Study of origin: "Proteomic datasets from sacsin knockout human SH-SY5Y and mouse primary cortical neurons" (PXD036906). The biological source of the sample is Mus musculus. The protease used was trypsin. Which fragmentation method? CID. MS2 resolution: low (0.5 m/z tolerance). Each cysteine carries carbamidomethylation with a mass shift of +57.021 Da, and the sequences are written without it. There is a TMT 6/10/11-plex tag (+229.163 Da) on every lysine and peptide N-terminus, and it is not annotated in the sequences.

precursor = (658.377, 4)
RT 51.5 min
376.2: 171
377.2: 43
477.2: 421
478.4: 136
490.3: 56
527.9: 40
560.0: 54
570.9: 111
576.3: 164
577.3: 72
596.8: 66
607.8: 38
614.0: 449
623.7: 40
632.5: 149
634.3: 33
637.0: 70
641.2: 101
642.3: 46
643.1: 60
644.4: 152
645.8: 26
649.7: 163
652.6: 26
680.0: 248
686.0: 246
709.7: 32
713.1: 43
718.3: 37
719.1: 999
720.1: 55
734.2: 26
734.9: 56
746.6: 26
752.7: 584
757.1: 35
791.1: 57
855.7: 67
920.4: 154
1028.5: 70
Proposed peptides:
* TPPAVATDQKLEESEVTK [0.99]
PTMs: only the fixed ones; Elemental formula: C107[13C]12H199N24[15N]3O38; Calculated mass: 2629.4783 Da; Bonds covered: 6 of 17; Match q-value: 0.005; Taxon: Mus musculus; Neutral mass: 2629.479 Da
Annotated peaks:
m/z 376.2: y1
m/z 377.2: y1 isotope
m/z 477.2: y2
m/z 478.4: y2 isotope
m/z 576.3: y3
m/z 577.3: y3 isotope
m/z 791.1: b11²⁺
m/z 855.7: b12²⁺
m/z 920.4: b13²⁺